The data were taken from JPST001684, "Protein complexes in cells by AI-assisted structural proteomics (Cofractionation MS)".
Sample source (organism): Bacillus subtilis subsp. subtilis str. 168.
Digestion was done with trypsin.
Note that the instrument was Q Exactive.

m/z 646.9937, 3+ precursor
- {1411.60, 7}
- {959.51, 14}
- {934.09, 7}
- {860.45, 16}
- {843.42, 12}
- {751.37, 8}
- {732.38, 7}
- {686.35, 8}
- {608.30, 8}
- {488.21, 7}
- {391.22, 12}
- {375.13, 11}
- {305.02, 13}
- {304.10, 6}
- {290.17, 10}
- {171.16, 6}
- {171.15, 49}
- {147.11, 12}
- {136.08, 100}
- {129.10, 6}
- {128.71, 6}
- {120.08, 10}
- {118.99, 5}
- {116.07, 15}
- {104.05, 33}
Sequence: VVGDMALYMVQNNLTE[+14.0157]K
P(correct): 0.40
Peaks accounted for:
ion	m/z
imm M	104.05
y1-H2O	129.10
imm Y	136.08
y1	147.11
a2	171.15
y2	290.17
GDMA internal	375.13
y3	391.22
b7	686.35
y6	732.38
y7-NH3	843.42
y7	860.45
y8	959.51